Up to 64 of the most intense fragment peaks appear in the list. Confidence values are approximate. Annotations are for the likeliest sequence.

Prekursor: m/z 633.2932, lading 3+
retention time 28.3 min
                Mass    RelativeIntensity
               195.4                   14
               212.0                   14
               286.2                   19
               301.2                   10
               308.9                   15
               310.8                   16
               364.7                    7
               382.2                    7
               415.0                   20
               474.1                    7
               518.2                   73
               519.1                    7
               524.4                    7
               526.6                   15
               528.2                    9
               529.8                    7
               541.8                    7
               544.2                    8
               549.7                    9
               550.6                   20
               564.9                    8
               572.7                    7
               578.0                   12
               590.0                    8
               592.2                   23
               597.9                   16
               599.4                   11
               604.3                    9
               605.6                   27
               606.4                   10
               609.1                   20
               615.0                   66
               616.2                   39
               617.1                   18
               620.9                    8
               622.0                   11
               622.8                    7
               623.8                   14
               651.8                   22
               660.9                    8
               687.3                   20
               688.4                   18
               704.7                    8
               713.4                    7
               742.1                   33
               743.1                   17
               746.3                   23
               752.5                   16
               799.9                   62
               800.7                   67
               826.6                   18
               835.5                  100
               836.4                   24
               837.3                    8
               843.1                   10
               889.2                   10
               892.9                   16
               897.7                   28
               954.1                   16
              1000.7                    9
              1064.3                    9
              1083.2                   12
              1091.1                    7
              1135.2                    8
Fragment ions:
b2-NH3 212.0
b7++ 382.2
b4 415.0
b10++ 549.7
y11++ 660.9
y5 687.3
b13++ 713.4
y12++ 742.1
b7-NH3 746.3
y13++ 799.9
y6 800.7
y14++ 835.5
y15++ 892.9
Potential peptides: {"NNADYGKDGYLDVYYK": "99%"}
Formula: C86H120N20O29
Theoretical neutral mass: 1896.8530 Da
Precursor mass error: +2.5 ppm
Intensity explained: 33%
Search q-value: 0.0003
Source protein: alpha-L-fucosidase (Amuc_0392, B2UNB9)
Residues: 169-184
Taxon: Akkermansia muciniphila

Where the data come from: The sample is from Akkermansia muciniphila ATCC BAA-835. The study asks whether Akkermansia muciniphila can grow on human milk and degrade human milk oligosaccharides using its mucin-degrading enzymes. Label-free proteomics compared cells grown in basal medium with purified mucin (15 h) against cells grown with 10% human milk (48 h), with 4 biological replicates each and each gel lane cut into three slices. Conditions of this sample: strain: Muc T (ATCC BAA-835); material: cells; genotype: wild type; medium: basal medium with 0.5% purified mucin; time: 15 h. Proteins were cut into peptides with trypsin. Instrument: LTQ Orbitrap, CID. Fragment tolerance: 0.5 m/z.